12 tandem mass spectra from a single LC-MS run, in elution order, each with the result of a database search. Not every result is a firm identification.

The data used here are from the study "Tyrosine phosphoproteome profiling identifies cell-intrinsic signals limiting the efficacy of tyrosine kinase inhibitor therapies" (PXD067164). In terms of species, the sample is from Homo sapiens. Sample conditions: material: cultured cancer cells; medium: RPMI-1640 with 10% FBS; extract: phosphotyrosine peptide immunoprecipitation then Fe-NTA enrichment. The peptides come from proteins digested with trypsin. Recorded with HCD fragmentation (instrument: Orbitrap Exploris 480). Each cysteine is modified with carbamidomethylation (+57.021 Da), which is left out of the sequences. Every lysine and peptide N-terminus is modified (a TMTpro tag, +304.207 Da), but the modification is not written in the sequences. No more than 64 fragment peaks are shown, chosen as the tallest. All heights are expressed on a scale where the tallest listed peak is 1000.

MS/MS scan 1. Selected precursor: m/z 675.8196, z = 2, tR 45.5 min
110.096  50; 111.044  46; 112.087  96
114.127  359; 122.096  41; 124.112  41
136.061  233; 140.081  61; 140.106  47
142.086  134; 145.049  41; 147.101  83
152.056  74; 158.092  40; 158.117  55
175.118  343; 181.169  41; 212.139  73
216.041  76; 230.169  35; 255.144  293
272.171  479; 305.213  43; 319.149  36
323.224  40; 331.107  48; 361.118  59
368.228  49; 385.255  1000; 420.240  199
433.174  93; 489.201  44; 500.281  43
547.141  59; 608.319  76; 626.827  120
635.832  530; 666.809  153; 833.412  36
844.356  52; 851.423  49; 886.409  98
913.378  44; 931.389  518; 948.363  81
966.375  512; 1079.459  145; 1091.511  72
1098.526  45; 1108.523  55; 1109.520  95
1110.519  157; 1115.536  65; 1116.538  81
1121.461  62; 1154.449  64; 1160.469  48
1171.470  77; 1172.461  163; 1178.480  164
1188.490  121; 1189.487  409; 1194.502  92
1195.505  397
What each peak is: 175.118 = y1; 272.171 = y2; 385.255 = y3; 500.281 = y4; 844.356 = y6; 931.389 = y7; 420.240 = b1; 608.319 = b3; 966.375 = b5; 1079.459 = b6; 158.092 = y1-NH3; 255.144 = y2-NH3; 368.228 = y3-NH3; 913.378 = y7-H2O; 948.363 = b5-H2O; 626.827 = parent-H3PO4^2; 666.809 = parent-H2O^2; 547.141 = int. STY(ph)D; 112.087 = imm(R-NH3); 216.041 = imm(Y(ph)); 305.213 = whole tag
Suggested sequence: DSTY(ph)DLPR, confident, 99%
Molecular formula: C49[13C]7H89N12[15N]2O22P
Precursor neutral mass: 1349.625 Da

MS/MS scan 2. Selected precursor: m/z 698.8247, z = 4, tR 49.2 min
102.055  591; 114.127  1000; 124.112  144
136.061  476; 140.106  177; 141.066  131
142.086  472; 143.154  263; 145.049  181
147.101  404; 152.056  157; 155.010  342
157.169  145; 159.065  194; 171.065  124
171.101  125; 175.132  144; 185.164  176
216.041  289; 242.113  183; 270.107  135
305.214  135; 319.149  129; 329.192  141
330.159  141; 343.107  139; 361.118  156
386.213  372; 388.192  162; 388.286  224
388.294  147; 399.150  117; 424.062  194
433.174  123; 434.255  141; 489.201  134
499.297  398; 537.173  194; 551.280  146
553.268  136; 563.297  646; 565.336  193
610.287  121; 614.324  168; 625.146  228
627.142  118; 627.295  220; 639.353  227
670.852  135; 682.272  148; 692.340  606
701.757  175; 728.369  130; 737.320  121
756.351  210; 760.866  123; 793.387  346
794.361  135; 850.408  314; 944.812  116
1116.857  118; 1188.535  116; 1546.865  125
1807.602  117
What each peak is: 329.192 = y3; 386.213 = y4; 499.297 = y5; 614.324 = y6; 670.852 = y9^2; 434.255 = b1; 563.297 = b2; 692.340 = b3; 793.387 = b4; 850.408 = b5; 433.174 = int. M(ox)DLG; 102.055 = imm(E); 216.041 = imm(Y(ph)); 305.214 = whole tag
Suggested sequence: EEETGTEEY(ph)M(ox)KM(ox)DLGPGR, fairly confident, 90% or EEETGT(ph)EEYM(ox)KM(ox)DLGPGR, doubtful, 10%
Molecular formula: C101[13C]14H185N24[15N]4O45PS2
Precursor neutral mass: 2791.270 Da

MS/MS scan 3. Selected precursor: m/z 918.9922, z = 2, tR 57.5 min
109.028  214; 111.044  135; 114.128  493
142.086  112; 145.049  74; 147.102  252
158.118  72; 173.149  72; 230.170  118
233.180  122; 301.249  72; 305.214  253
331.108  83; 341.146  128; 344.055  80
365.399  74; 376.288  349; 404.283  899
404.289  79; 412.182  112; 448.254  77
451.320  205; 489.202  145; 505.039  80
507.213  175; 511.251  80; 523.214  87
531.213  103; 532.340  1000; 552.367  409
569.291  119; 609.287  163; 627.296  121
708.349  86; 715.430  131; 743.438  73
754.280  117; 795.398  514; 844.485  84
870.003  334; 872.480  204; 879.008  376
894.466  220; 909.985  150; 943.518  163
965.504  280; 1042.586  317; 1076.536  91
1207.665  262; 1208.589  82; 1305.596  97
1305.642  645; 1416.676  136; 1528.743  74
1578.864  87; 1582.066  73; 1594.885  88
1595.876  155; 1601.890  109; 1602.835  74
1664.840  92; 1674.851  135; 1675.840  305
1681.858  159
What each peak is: 451.320 = y1; 552.367 = y2; 795.398 = y3; 894.466 = y4; 965.504 = y5; 1208.589 = y7; 1305.642 = y8; 404.283 = b1; 532.340 = b2; 743.438 = b4; 872.480 = b5; 943.518 = b6; 1042.586 = b7; 1076.536 = y6-H2O; 1416.676 = y9-NH3; 708.349 = y9-H2O^2; 376.288 = a1; 844.485 = a5; 870.003 = parent-H3PO4^2; 909.985 = parent-H2O^2; 341.146 = int. PNE; 412.182 = int. PNEA; 511.251 = int. PNEAV; 754.280 = int. PNEAVY(ph); 305.214 = whole tag
Suggested sequence: VQPNEAVY(ph)TK, confident, 99%
Molecular formula: C67[13C]14H132N15[15N]4O26P
Precursor neutral mass: 1835.970 Da

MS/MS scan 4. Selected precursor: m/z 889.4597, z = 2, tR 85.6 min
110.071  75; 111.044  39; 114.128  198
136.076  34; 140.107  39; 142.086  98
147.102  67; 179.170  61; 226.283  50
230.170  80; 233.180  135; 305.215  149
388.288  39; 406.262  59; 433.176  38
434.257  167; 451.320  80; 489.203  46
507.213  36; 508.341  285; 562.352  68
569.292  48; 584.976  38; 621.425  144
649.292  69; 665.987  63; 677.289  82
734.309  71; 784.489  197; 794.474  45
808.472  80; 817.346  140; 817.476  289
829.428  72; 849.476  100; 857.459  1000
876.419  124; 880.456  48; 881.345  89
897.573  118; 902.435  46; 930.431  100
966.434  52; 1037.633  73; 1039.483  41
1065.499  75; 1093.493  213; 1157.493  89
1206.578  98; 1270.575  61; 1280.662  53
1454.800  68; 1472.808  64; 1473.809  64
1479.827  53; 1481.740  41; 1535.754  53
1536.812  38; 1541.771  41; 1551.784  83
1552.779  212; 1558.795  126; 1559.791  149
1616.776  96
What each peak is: 451.320 = y1; 508.341 = y2; 621.425 = y3; 784.489 = y4; 897.573 = y5; 434.257 = b1; 677.289 = b2; 734.309 = b3; 881.345 = b4; 1157.493 = b6; 1270.575 = b7; 1037.633 = y7-CH4SO; 1280.662 = y8-CH4SO; 817.346 = b4-CH4SO; 930.431 = b5-CH4SO; 1093.493 = b6-CH4SO; 1206.578 = b7-CH4SO; 406.262 = a1; 649.292 = a2; 857.459 = parent-CH4SO^2; 880.456 = parent-H2O^2; 136.076 = imm(Y); 305.215 = whole tag
Suggested sequence: EY(ph)GM(ox)IYLGK, confident, 99%
Molecular formula: C66[13C]14H127N12[15N]4O24PS
Precursor neutral mass: 1776.905 Da

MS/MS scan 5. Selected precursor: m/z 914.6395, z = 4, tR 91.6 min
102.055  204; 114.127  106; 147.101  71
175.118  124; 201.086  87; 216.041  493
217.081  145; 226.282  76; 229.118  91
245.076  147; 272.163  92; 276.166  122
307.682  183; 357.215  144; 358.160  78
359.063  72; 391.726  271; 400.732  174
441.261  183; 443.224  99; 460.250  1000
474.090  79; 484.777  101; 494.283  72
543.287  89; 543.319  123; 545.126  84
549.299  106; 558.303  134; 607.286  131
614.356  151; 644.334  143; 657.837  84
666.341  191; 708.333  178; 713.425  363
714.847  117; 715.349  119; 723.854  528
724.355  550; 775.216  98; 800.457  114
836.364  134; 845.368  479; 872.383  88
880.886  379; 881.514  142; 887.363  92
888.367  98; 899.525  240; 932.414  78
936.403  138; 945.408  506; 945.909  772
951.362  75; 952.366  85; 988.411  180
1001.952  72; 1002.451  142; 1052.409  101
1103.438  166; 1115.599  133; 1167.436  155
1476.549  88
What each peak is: 175.118 = y1; 276.166 = y2; 460.250 = y4; 607.286 = y5; 708.333 = y6; 951.362 = y7; 1052.409 = y8; 1167.436 = y9; 543.319 = b2; 272.163 = b2^2; 614.356 = b3; 307.682 = b3^2; 713.425 = b4; 357.215 = b4^2; 800.457 = b5; 400.732 = b5^2; 899.525 = b6; 1115.599 = b8; 558.303 = b8^2; 666.341 = b10^2; 723.854 = b11^2; 845.368 = b12^2; 880.886 = b13^2; 945.408 = b14^2; 1001.952 = b15^2; 443.224 = y4-NH3; 543.287 = y5-CH4SO; 644.334 = y6-CH4SO; 887.363 = y7-CH4SO; 988.411 = y8-CH4SO; 1103.438 = y9-CH4SO; 1476.549 = y12-CH4SO; 391.726 = b5-H2O^2; 881.514 = b6-H2O; 441.261 = b6-H2O^2; 484.777 = b7-H2O^2; 549.299 = b8-H2O^2; 714.847 = b11-H2O^2; 836.364 = b12-H2O^2; 936.403 = b14-H2O^2; 201.086 = int. AE; 217.081 = int. SE; 229.118 = int. ID; 245.076 = int. DE; 358.160 = int. IDE; 359.063 = int. DY(ph); 474.090 = int. DDY(ph); 545.126 = int. DDY(ph)A; 102.055 = imm(E); 216.041 = imm(Y(ph)); 715.349 = b11-H2O^2+i; 724.355 = b11^2+i; 888.367 = y7-CH4SO+i; 945.909 = b14^2+i; 952.366 = y7+i; 1002.451 = b15^2+i
Suggested sequence: THAVSVSETDDY(ph)AEIIDEEDTY(ph)TM(ox)PSTR, confident, 98%
Molecular formula: C141[13C]7H230N34[15N]2O65P2S
Precursor neutral mass: 3654.529 Da

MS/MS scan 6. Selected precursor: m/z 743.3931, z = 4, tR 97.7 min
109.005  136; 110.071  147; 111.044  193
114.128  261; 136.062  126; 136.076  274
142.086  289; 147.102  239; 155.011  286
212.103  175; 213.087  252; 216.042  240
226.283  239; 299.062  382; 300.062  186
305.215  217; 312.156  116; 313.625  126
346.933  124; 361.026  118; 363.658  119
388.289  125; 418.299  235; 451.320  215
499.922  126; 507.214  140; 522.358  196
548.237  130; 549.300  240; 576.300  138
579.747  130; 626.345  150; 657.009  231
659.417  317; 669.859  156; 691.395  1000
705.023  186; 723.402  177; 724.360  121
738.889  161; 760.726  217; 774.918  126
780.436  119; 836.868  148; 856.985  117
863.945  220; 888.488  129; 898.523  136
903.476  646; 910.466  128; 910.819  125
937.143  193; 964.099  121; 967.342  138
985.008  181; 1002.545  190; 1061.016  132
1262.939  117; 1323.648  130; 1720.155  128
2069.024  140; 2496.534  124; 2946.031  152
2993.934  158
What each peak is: 451.320 = y1; 522.358 = y2; 659.417 = y3; 888.488 = y5; 863.945 = y8^2; 576.300 = y8^3; 985.008 = y10^2; 657.009 = y10^3; 760.726 = y13^3; 418.299 = b1; 691.395 = b4; 903.476 = b6; 1002.545 = b7; 738.889 = parent-H2O^4; 312.156 = int. PDV; 110.071 = imm(H); 136.076 = imm(Y); 216.042 = imm(Y(ph)); 305.215 = whole tag
Suggested sequence: LTGDPDVLEY(ph)YKNDHAK, tentative, 60% or LTGDPDVLEYY(ph)KNDHAK, doubtful, 35%
Precursor neutral mass: 2969.543 Da

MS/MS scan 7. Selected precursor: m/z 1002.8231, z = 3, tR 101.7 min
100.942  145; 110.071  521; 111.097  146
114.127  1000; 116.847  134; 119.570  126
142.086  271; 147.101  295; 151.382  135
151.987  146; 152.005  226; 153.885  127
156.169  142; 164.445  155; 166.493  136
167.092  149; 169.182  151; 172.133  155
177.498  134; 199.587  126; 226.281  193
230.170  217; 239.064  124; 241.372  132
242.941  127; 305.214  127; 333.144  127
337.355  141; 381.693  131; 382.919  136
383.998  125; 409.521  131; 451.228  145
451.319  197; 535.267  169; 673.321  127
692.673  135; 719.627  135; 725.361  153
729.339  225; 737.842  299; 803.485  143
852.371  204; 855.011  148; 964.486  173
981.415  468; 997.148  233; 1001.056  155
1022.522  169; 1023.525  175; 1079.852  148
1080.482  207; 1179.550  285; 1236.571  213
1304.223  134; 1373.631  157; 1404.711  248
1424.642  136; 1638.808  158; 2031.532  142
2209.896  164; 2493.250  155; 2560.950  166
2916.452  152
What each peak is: 451.319 = y1; 1022.522 = y6; 1404.711 = y10; 535.267 = b2; 852.371 = b5; 981.415 = b6; 1080.482 = b7; 1179.550 = b8; 1236.571 = b9; 1373.631 = b10; 737.842 = b11^2; 997.148 = parent-NH3^3; 110.071 = imm(H); 305.214 = whole tag; 1023.525 = y6+i
Suggested sequence: DDGMEEVVGHTQGPLDGSLY(ph)AK, confident, 99%
Molecular formula: C114[13C]14H203N28[15N]4O46PS
Precursor neutral mass: 3005.447 Da

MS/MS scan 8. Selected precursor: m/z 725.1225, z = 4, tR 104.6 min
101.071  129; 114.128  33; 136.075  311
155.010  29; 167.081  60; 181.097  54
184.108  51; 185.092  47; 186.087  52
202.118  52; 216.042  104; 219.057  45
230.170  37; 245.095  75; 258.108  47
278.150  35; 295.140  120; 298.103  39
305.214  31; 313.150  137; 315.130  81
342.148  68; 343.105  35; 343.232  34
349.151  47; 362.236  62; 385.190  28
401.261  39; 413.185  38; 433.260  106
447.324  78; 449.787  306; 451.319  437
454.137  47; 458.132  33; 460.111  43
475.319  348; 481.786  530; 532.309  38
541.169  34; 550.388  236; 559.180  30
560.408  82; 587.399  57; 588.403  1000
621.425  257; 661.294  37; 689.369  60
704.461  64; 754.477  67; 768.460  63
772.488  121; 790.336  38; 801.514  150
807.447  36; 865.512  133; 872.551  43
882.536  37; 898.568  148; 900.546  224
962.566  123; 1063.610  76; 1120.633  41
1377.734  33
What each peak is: 451.319 = y1; 550.388 = y2; 621.425 = y3; 768.460 = y4; 865.512 = y5; 433.260 = y5^2; 962.566 = y6; 481.786 = y6^2; 532.309 = y7^2; 362.236 = b1; 475.319 = b2; 588.403 = b3; 772.488 = b5; 900.546 = b6; 1063.610 = b7; 1120.633 = b8; 1377.734 = b10; 704.461 = y4-CH4SO; 801.514 = y5-CH4SO; 401.261 = y5-CH4SO^2; 898.568 = y6-CH4SO; 449.787 = y6-CH4SO^2; 754.477 = b5-H2O; 882.536 = b6-H2O; 447.324 = a2; 560.408 = a3; 872.551 = a6; 167.081 = int. PS-H2O; 185.092 = int. PS; 186.087 = int. GQ; 245.095 = int. PM(ox); 258.108 = int. QE; 295.140 = int. PSQ-H2O; 313.150 = int. PSQ; 315.130 = int. GQE; 342.148 = int. PPM(ox); 343.105 = int. VY(ph); 349.151 = int. QYG; 413.185 = int. PPM(ox)A; 458.132 = int. VY(ph)D; 460.111 = int. Y(ph)DT; 559.180 = int. VY(ph)DT; 661.294 = int. PSQYGQ; 101.071 = imm(Q); 136.075 = imm(Y); 216.042 = imm(Y(ph)); 305.214 = whole tag
Suggested sequence: GLLPSQYGQEVY(ph)DTPPM(ox)AVK, tentative, 55% or GLLPSQYGQEVYDT(ph)PPM(ox)AVK, tentative, 40%
Precursor neutral mass: 2896.461 Da

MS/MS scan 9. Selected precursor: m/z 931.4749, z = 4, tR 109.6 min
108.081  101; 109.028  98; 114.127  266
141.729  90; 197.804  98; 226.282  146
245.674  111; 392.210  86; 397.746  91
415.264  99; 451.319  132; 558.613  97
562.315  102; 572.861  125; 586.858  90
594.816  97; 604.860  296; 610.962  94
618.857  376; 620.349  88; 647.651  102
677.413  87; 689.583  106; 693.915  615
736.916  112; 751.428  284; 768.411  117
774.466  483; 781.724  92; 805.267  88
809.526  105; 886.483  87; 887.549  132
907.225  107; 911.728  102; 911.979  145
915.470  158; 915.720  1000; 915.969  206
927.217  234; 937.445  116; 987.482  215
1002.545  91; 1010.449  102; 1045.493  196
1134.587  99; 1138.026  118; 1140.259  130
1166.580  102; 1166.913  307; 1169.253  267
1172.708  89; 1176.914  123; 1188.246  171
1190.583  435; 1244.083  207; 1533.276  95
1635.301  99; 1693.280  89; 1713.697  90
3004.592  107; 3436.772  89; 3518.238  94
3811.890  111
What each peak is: 451.319 = y1; 677.413 = y3; 774.466 = y4; 887.549 = y5; 693.915 = y9^2; 751.428 = y10^2; 987.482 = y13^2; 1244.083 = y18^2; 415.264 = b5^2; 562.315 = b7^2; 618.857 = b8^2; 768.411 = b11^2; 1172.708 = b8-CH4SO; 915.470 = parent-CH4SO^4; 927.217 = parent-NH3^4
Suggested sequence: GRPITM(ox)FIPSDVDNY(ph)DDIRTELPPEK, fairly confident, 90%
Molecular formula: C149[13C]14H259N36[15N]4O54PS
Precursor neutral mass: 3721.870 Da

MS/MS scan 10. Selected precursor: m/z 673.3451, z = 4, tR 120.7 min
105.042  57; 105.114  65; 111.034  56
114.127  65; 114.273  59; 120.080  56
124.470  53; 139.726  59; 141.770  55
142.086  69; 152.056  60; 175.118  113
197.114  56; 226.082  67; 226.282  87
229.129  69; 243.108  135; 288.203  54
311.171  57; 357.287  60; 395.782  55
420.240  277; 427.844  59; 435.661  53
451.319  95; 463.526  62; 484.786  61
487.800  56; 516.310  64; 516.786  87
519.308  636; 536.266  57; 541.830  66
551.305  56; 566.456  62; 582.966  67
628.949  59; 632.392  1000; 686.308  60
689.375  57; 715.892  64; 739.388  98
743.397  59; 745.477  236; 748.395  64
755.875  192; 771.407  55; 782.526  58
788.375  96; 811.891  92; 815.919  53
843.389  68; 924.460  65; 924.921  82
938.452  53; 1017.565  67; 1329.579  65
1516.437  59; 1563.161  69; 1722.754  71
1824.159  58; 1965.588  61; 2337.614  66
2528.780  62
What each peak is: 175.118 = y1; 516.786 = y5^2; 420.240 = b1; 519.308 = b2; 632.392 = b3; 745.477 = b4; 536.266 = y4-CH4SO; 484.786 = y5-CH4SO^2; 843.389 = y10-H2O^2; 120.080 = imm(F)
Suggested sequence: DVIINQEGEY(ph)IKMFM(ox)R, tentative, 55% or DVIINQEGEY(ph)IKM(ox)FMR, doubtful, 35%
Precursor neutral mass: 2689.351 Da

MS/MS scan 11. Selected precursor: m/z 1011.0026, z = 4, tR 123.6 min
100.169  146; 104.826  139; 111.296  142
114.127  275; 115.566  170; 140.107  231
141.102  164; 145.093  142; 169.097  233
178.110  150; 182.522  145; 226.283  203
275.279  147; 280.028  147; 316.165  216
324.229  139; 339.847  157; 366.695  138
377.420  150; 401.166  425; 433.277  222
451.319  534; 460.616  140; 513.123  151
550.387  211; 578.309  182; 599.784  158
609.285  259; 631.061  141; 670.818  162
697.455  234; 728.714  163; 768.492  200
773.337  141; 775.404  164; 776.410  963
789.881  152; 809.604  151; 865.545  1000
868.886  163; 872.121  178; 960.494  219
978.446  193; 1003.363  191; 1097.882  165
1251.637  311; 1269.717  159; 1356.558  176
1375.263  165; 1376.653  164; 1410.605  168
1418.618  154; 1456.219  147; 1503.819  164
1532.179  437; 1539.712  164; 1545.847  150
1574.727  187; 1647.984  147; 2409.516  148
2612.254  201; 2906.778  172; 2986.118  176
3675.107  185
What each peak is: 451.319 = y1; 550.387 = y2; 697.455 = y3; 768.492 = y4; 865.545 = y5; 433.277 = y5^2; 1251.637 = y20^2; 578.309 = b3; 776.410 = b5; 960.494 = b7; 1376.653 = b11; 1539.712 = b12; 1418.618 = b24^2; 1532.179 = b26^2; 316.165 = int. PAF; 401.166 = int. PSTD
Suggested sequence: DASPTPSTDAEYPANGSGADRIY(ph)DLNIPAFVK, fairly confident, 85% or another sequence or form, doubtful, 15%
Molecular formula: C163[13C]14H273N40[15N]4O61P
Precursor neutral mass: 4039.981 Da

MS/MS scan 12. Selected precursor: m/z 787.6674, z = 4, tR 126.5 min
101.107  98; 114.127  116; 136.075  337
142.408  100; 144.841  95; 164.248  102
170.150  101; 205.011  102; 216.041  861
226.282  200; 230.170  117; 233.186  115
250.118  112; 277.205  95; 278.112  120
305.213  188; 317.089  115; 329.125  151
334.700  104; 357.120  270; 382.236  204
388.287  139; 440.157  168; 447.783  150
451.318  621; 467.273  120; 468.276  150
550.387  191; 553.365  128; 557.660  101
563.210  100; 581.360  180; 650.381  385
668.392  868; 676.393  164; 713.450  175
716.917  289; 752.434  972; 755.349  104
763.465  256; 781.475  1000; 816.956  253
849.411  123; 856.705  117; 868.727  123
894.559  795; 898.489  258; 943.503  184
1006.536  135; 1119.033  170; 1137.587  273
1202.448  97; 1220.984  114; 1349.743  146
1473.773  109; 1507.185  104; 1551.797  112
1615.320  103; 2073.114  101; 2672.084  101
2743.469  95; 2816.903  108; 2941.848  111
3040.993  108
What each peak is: 451.318 = y1; 550.387 = y2; 713.450 = y3; 943.503 = y5; 716.917 = y7^2; 752.434 = y8^2; 816.956 = y9^2; 898.489 = y10^2; 468.276 = b1; 581.360 = b2; 668.392 = b3; 781.475 = b4; 894.559 = b5; 1137.587 = b6; 1119.033 = y13-NH3^2; 650.381 = b3-H2O; 763.465 = b4-H2O; 553.365 = a2; 250.118 = int. NY-CO; 278.112 = int. NY; 329.125 = int. IY(ph)-CO; 357.120 = int. IY(ph); 676.393 = int. AGKD; 136.075 = imm(Y); 216.041 = imm(Y(ph)); 305.213 = whole tag
Suggested sequence: YISLIY(ph)TNYEAGKDDYVK, confident, 98%
Molecular formula: C124[13C]21H223N24[15N]6O44P
Precursor neutral mass: 3146.640 Da